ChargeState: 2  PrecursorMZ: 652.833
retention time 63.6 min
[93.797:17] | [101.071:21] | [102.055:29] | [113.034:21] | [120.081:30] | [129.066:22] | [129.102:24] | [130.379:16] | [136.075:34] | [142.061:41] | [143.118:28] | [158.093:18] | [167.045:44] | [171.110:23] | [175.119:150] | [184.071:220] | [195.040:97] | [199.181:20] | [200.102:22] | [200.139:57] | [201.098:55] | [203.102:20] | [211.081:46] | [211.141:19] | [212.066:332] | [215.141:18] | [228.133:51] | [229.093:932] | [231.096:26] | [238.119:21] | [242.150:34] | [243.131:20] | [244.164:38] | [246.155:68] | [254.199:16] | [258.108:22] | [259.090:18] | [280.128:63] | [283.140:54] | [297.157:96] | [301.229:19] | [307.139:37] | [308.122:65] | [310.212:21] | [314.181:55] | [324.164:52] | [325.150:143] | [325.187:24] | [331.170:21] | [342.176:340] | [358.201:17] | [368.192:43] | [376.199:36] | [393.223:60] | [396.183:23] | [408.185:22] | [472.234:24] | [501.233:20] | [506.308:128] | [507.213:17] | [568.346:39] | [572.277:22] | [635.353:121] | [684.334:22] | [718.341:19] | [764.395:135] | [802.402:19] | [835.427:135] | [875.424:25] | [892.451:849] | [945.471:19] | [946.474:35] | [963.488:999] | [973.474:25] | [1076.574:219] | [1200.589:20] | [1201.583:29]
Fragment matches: 963.488: y9, 229.093: b2, 892.451: y8, 342.176: b3, 212.066: b2-17, 1076.574: y10, 175.119: y1, 325.150: b3-17, 835.427: y7, 764.395: y6, 506.308: y4, 635.353: y5, 246.155: y2, 393.223: y3, 200.139: int(NL-28), 201.098: a2, 314.181: a3, 324.164: b3-18, 228.133: int(NL), 211.081: b2-18, 376.199: y3-17, 242.150: int(LAG), 120.081: F immonium, 102.055: E immonium, 231.096: int(EE-28), 875.424: y8-17, 396.183: b4-17, 200.102: int(AGA), 258.108: int(GAE), 129.066: int(AG), 101.071: int(AG-28), 243.131: int(EL), 945.471: y9-18, 158.093: y1-17, 259.090: int(EE), 215.141: int(EL-28)
First choice: NNLAGAEELFAR (prob. 99%)
Modified residues: none
Elemental formula: C56H89N17O19
Calculated mass: 1303.6521 Da
Intensity explained: 78%
Bonds covered: 10 of 11
Protein: Clathrin heavy chain 1 (CLTC, Q00610)
Position in protein: 355-366
Neutral mass: 1303.651 Da

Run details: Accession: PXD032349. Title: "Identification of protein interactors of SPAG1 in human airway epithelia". Source species: Homo sapiens. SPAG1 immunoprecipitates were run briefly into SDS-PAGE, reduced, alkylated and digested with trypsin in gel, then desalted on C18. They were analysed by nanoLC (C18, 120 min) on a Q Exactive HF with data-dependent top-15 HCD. The protein sample was treated with trypsin for digestion. Recorded with HCD fragmentation (instrument: Q Exactive HF).